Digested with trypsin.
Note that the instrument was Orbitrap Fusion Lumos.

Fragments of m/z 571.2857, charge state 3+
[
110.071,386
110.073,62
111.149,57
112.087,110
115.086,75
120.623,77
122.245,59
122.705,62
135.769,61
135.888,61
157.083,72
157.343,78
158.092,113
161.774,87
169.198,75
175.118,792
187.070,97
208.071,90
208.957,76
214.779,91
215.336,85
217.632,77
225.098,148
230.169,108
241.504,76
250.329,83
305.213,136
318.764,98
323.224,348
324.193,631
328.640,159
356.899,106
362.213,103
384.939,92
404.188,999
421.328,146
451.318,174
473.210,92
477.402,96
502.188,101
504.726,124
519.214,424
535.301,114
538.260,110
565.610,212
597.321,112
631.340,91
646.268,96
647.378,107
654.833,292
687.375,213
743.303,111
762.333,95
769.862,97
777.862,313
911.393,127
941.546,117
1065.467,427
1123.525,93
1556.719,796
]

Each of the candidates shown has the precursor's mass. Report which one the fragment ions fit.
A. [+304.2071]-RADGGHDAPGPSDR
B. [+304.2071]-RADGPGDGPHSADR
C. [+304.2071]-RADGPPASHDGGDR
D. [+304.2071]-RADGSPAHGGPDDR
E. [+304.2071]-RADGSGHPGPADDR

Answer: C

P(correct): 99%
Fragment matches:
110.07: imm(H)
112.09: imm(R-NH3)
158.09: y_1-NH3
175.12: y_1
187.07: internal-AD
225.10: internal-SH
305.21: whole tag
324.19: b_3++
328.64: y_6++
404.19: y_4
502.19: y_5-NH3
504.73: y_10++
519.21: y_5
565.61: precursor-NH3+++
597.32: b_9++
647.38: b_3
654.83: b_10++
687.38: b_4-NH3
743.30: y_7
911.39: y_9
1065.47: y_11